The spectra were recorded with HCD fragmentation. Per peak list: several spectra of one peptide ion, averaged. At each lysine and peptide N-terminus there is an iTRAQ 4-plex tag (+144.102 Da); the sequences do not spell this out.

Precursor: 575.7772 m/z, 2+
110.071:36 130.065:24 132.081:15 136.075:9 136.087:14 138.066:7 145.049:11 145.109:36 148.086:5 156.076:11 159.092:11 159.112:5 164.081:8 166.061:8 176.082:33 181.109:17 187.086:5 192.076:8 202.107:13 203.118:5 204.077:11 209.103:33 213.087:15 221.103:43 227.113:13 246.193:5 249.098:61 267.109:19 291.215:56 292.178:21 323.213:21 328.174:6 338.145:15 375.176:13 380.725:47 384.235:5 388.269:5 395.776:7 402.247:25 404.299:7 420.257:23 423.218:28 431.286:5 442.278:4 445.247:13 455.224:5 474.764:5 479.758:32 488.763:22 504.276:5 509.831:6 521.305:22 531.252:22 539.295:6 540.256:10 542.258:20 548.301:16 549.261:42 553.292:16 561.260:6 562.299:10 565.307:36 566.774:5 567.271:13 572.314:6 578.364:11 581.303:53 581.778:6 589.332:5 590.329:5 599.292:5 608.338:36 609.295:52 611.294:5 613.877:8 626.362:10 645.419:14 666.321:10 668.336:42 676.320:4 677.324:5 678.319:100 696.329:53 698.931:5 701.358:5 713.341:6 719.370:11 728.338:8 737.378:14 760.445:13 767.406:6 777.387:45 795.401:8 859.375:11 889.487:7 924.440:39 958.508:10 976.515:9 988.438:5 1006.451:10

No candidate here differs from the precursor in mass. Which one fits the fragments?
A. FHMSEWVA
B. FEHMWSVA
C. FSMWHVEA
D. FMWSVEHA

D
The number of matched b and y ions is 3 for A, 3 for B, 5 for C and 12 for D.

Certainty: firm, 99%
Peak assignments: immonium H = 110.071 | intact tag = 145.109 | immonium W = 159.092 | y2-18 = 209.103 | y2 = 227.113 | b1 = 292.178 | y3-18 = 338.145 | b2 = 423.218 | y4 = 455.224 | b7^2 = 531.252 | y5 = 542.258 | p-18^2 = 566.774 | a3 = 581.303 | b3 = 609.295 | a4 = 668.336 | b4-18 = 678.319 | b4 = 696.329 | y6 = 728.338 | a5 = 767.406 | b5-18 = 777.387 | b5 = 795.401 | y7 = 859.375 | b6 = 924.440